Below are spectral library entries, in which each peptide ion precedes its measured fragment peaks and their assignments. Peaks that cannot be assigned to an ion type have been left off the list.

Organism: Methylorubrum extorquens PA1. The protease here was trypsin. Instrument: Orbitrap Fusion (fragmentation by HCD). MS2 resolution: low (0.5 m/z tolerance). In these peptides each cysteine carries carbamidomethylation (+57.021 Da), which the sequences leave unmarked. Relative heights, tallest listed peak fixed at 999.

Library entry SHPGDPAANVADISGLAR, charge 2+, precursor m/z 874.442
175.12 63 y1
197.15 40 a2
225.12 315 b2
228.18 71 y2-18
229.15 189 y2-17
494.42 259 b5
616.43 118 y6
628.06 96 y13^2+
715.37 68 b8-18
731.52 84 y7
762.62 999 y16^2+
802.56 46 y8
865.30 104 prec-18^2+
1015.68 62 y10
1069.74 66 y11-17
1132.70 44 b12
1157.84 41 y12
1254.81 292 y13
1524.05 125 y16
Certainty: confident